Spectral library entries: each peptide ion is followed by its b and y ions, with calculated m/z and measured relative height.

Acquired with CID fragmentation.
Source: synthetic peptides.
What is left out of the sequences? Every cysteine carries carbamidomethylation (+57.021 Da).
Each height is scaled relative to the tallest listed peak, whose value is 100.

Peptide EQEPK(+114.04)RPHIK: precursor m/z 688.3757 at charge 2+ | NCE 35
260.197 3 y2
325.708 3 y5 2+
387.151 2 b3
484.204 3 b4
494.309 45 y4
495.304 58 y7 2+
558.781 11 b8 2+
615.323 100 b9 2+
623.854 65 y9 2+
650.410 9 y5
882.443 8 b6
892.548 3 y6
989.600 11 y7
1116.554 2 b8
1118.643 2 y8
1229.639 6 b9
1246.702 2 y9

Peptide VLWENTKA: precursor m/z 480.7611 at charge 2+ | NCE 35
213.160 26 b2
218.150 1 y2
319.198 1 y3
374.685 21 y6 2+
399.239 6 b3
431.227 7 y7 2+
433.241 6 y4
436.237 18 b7 2+
528.282 3 b4
562.283 11 y5
642.325 3 b5
743.372 4 b6
748.362 100 y6
861.446 3 y7
871.467 2 b7

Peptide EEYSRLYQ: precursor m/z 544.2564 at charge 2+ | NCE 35
259.092 10 b2
310.140 100 y2
415.214 31 y6 2+
422.156 6 b3
423.224 16 y3
479.735 10 y7 2+
509.188 6 b4
579.325 20 y4
665.289 2 b5
666.357 33 y5
778.373 16 b6
829.420 31 y6
941.436 35 b7

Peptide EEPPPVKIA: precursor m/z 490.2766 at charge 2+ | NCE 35
203.139 4 y2
259.092 8 b2
331.234 12 y3
356.145 1 b3
361.234 100 y7 2+
389.211 1 b7 2+
425.755 2 y8 2+
430.302 1 y4
445.753 5 b8 2+
453.198 2 b4
527.355 7 y5
624.408 7 y6
721.461 19 y7

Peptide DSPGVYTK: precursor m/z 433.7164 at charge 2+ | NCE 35
203.066 7 b2
332.687 100 y6 2+
357.140 2 b4
376.203 5 y7 2+
411.224 10 y3
456.209 4 b5
510.292 3 y4
567.314 5 y5
664.366 28 y6

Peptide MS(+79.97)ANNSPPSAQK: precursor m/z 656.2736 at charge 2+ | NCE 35
275.171 18 y2
299.046 3 b2
346.208 7 y3
433.241 1 y4
484.126 6 b4
530.293 10 y5
590.753 11 y11 2+
598.169 100 b5
627.346 79 y6
685.201 7 b6
714.378 19 y7
828.421 6 y8
942.464 4 y9
966.339 1 b9
1013.501 4 y10
1037.376 15 b10
1165.434 10 b11

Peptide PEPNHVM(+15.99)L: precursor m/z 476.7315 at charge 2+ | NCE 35
227.103 38 b2
279.137 11 y2
324.155 3 b3
337.666 3 b6 2+
363.684 6 y6 2+
378.206 7 y3
411.184 71 b7 2+
438.198 2 b4
515.265 3 y4
575.257 8 b5
674.326 14 b6
726.360 100 y6
821.361 5 b7
855.403 2 y7

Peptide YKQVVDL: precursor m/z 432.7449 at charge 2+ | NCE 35
132.102 11 y1
247.129 82 y2
292.166 20 b2
309.684 1 b5 2+
346.197 21 y3
367.198 41 b6 2+
420.224 6 b3
445.266 2 y4
519.293 28 b4
573.324 21 y5
618.361 100 b5
701.419 5 y6
733.388 52 b6

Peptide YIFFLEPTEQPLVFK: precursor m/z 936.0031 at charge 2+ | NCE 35
277.155 2 b2
294.181 3 y2
393.250 2 y3
424.223 4 b3
481.271 1 y8 2+
506.334 2 y4
529.798 6 y9 2+
571.292 10 b4
603.386 15 y5
650.861 2 y11 2+
684.376 20 b5
724.395 9 y12 2+
731.445 4 y6
797.929 14 y13 2+
813.418 63 b6
854.471 6 y14 2+
860.488 10 y7
910.471 23 b7
961.535 4 y8
1011.519 3 b8
1058.588 100 y9
1140.561 5 b9
1187.631 57 y10
1268.620 15 b10
1300.715 14 y11
1447.783 6 y12
1478.757 2 b12
1577.825 18 b13
1594.852 3 y13

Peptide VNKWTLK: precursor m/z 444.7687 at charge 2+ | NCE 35
147.113 28 y1
214.119 17 b2
260.197 12 y2
315.174 5 b5 2+
338.213 8 y5 2+
342.214 7 b3
361.245 12 y3
371.716 1 b6 2+
395.235 100 y6 2+
528.293 8 b4
547.324 55 y4
629.341 8 b5
675.419 83 y5
742.425 30 b6
789.462 21 y6

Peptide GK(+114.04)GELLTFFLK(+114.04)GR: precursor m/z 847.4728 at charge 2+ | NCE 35
300.167 4 b2
357.188 3 b3
474.278 17 y3
486.231 8 b4
548.319 2 y8 2+
554.295 2 b9 2+
587.362 20 y4
599.315 12 b5
604.861 2 y9 2+
669.382 1 y10 2+
697.893 4 y11 2+
712.399 28 b6
731.906 2 b11 2+
734.431 31 y5
760.417 3 b12 2+
813.446 22 b7
818.962 100 y12 2+
881.499 31 y6
960.515 14 b8
982.547 53 y7
1095.631 34 y8
1107.583 12 b9
1208.715 17 y9
1220.667 12 b10
1337.758 3 y10
1394.779 24 y11
1462.805 12 b11
1519.827 2 b12